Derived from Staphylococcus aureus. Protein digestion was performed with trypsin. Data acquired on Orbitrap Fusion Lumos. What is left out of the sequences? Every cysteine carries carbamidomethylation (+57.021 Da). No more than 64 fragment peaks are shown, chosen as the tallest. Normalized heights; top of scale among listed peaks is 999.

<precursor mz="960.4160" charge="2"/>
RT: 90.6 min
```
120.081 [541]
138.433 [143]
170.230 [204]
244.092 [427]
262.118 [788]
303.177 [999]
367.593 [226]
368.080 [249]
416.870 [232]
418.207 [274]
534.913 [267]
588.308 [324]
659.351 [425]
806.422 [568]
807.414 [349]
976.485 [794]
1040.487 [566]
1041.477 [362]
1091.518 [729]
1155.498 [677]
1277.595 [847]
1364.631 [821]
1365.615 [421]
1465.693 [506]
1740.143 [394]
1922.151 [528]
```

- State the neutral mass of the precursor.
  1918.817 Da = 2 × (m/z − 1.00728).

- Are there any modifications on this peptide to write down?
  Yes, as follows: oxidation on M9.

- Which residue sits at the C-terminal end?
  The residue is arginine (R).

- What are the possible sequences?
  FNETSWDSM(ox)FAGLDAGR
Confidence: almost certain

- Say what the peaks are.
  120.081 = immonium F | 244.092 = int(NE) | 262.118 = b2 | 303.177 = y3 | 418.207 = y4 | 588.308 = y6 | 659.351 = y7 | 806.422 = y8 | 976.485 = y10-CH4SO | 1040.487 = y10 | 1091.518 = y11-CH4SO | 1155.498 = y11 | 1277.595 = y12-CH4SO | 1364.631 = y13-CH4SO

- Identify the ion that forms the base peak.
  The ion at m/z 303.177 is y3, corresponding to the last 3 residues (AGR), charge 1+.

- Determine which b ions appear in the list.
  b2.